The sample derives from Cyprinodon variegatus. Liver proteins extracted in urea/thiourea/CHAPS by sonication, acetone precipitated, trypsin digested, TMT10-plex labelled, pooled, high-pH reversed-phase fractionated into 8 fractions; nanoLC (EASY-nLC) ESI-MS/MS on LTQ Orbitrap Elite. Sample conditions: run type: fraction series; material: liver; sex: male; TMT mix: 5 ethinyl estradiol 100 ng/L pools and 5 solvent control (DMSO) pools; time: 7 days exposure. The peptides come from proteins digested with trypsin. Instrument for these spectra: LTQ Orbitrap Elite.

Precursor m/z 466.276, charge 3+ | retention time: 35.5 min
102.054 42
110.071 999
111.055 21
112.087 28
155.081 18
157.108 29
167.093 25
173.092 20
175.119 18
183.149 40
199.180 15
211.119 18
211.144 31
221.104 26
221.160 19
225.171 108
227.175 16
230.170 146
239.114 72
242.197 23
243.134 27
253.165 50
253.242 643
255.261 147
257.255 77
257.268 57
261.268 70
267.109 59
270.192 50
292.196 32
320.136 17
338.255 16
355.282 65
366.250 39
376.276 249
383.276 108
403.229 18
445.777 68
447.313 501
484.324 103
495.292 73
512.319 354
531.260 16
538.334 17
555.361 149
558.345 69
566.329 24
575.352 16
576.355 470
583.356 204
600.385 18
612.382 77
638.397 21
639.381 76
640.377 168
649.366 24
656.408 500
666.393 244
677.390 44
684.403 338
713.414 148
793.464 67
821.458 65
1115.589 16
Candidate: RLIEATHEAK(+229.16), probability 99%
Modifications: a TMT 6/10/11-plex tag on K10
Formula: C58[13C]4H106N17[15N]O18
Calculated mass: 1395.8037 Da
Cleavages seen: 8 of 9
Source protein: Glyoxylate reductase/hydroxypyruvate reductase (A0A3Q2GP95)
Protein positions: 155-164
Measured neutral mass: 1395.806 Da
Fragment assignments: {"376.276": "y1", "447.313": "y2", "576.355": "y3", "713.414": "y4", "270.192": "b2", "383.276": "b3", "512.319": "b4", "583.356": "b5", "684.403": "b6", "821.458": "b7", "558.345": "y3-18", "253.165": "b2-17", "366.250": "b3-17", "495.292": "b4-17", "566.329": "b5-17", "666.393": "b6-18", "242.197": "a2", "355.282": "a3", "484.324": "a4", "555.361": "a5", "656.408": "a6", "793.464": "a7", "155.081": "internal AT-18", "173.092": "internal AT", "199.180": "internal LI-28", "211.119": "internal TH-28", "221.104": "internal TH-18", "227.175": "internal LI", "239.114": "internal TH", "243.134": "internal IE", "267.109": "internal HE", "102.054": "immonium E", "110.071": "immonium H", "112.087": "immonium R-17", "230.170": "cleaved tag"}